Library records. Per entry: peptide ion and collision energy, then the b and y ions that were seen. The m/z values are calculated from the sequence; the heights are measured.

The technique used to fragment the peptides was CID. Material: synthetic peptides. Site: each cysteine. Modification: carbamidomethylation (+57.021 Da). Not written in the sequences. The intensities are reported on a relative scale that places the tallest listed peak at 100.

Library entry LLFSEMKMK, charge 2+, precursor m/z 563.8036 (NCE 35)
    227.175 [16] b2
    269.148 [1] y4++
    278.153 [4] y2
    333.669 [1] y5++
    374.244 [4] b3
    377.185 [1] y6++
    406.248 [4] y3
    425.231 [1] b7++
    450.720 [65] y7++
    461.276 [2] b4
    507.262 [20] y8++
    537.289 [12] y4
    590.318 [3] b5
    666.331 [10] y5
    721.359 [2] b6
    753.363 [32] y6
    849.454 [3] b7
    900.432 [100] y7
    980.494 [9] b8
    1013.516 [4] y8

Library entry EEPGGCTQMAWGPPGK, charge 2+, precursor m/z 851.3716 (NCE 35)
    259.092 [1] b2
    301.187 [1] y3
    356.145 [1] b3
    398.240 [4] y4
    413.167 [1] b4
    422.213 [1] y8++
    455.261 [8] y5
    470.188 [1] b5
    630.219 [1] b6
    641.341 [5] y6
    645.292 [1] y12++
    673.803 [1] y13++
    712.378 [3] y7
    722.329 [100] y14++
    731.266 [1] b7
    786.850 [1] y15++
    843.418 [1] y8
    859.325 [1] b8
    971.477 [1] y9
    990.366 [1] b9
    1061.403 [2] b10
    1072.524 [2] y10
    1232.555 [1] y11
    1247.482 [4] b11
    1289.577 [1] y12
    1304.503 [2] b12
    1346.598 [1] y13
    1401.556 [1] b13
    1443.651 [1] y14
    1498.609 [1] b14
    1555.630 [1] b15
    1572.693 [1] y15

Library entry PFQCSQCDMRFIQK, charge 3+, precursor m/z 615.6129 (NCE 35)
    245.128 [9] b2
    268.166 [1] y4++
    275.171 [2] y2
    346.216 [1] y5++
    373.187 [10] b3
    388.255 [1] y3
    411.736 [31] y6++
    469.250 [5] y7++
    533.218 [4] b4
    535.324 [1] y4
    549.265 [6] y8++
    620.250 [1] b5
    655.757 [2] b10++
    656.810 [16] y10++
    691.425 [2] y5
    729.292 [9] b11++
    736.826 [52] y11++
    748.308 [2] b6
    785.834 [8] b12++
    800.855 [100] y12++
    822.465 [3] y6
    849.863 [17] b13++
    874.389 [58] y13++
    937.492 [2] y7
    1023.366 [11] b8
    1097.523 [1] y8
    1154.406 [1] b9
    1225.582 [1] y9
    1310.507 [1] b10
    1312.614 [1] y10
    1457.576 [1] b11
    1570.660 [1] b12
    1600.703 [1] y12

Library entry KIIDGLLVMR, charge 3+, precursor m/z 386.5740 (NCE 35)
    175.119 [11] y1
    178.139 [1] b3++
    203.118 [19] y3++
    242.186 [2] b2
    259.660 [54] y4++
    264.163 [1] b5++
    306.159 [54] y2
    316.202 [2] y5++
    320.705 [11] b6++
    355.270 [3] b3
    377.247 [56] b7++
    402.226 [1] y7++
    405.228 [100] y3
    426.781 [24] b8++
    458.768 [2] y8++
    470.297 [2] b4
    492.302 [3] b9++
    515.310 [7] y9++
    518.312 [36] y4
    527.319 [20] b5
    631.396 [1] y5
    640.403 [74] b6
    688.417 [1] y6
    753.487 [16] b7
    803.444 [1] y7
    852.555 [1] b8